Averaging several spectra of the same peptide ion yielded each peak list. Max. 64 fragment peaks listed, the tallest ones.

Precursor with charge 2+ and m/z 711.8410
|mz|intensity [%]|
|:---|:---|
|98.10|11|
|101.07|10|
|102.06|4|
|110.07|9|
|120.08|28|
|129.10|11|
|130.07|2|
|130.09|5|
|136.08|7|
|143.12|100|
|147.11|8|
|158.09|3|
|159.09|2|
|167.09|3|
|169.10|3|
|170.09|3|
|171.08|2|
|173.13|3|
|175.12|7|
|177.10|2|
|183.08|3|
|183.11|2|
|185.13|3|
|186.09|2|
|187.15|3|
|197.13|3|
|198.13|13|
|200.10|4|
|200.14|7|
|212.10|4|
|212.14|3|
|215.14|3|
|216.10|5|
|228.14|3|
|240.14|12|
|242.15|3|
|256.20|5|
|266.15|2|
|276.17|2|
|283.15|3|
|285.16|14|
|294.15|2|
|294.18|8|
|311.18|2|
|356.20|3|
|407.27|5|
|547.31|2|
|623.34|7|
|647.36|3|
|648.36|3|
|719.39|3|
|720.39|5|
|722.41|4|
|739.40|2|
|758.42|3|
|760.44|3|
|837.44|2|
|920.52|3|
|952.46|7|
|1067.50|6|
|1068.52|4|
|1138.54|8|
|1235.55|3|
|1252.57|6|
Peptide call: [Carbamidomethyl]-LNADDDVSEIFK
Conf.: 0.99
Also possible: n/a
Mods: carbamidomethylation on the N-terminus | Explained intensity: 58% | From protein: Anaerobic ribonucleoside-triphosphate reductase (nrdD, P28903) | Location: 470-481 | Stretches of unproven order: S8-E9
Ions assigned:
  102.06 imm E
  120.08 imm F
  129.10 y1-18
  130.09 y1-17
  143.12 a1
  147.11 y1
  158.09 internal NA-28
  186.09 internal NA
  276.17 y2-18
  285.16 b2
  294.18 y2
  356.20 b3
  407.27 y3
  623.34 y5
  722.41 y6
  837.44 y7
  952.46 y8
  1067.50 y9
  1068.52 y9 M+1
  1138.54 y10
  1235.55 y11-17
  1252.57 y11

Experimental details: The sample was prepared from Escherichia coli. Fragmented by HCD.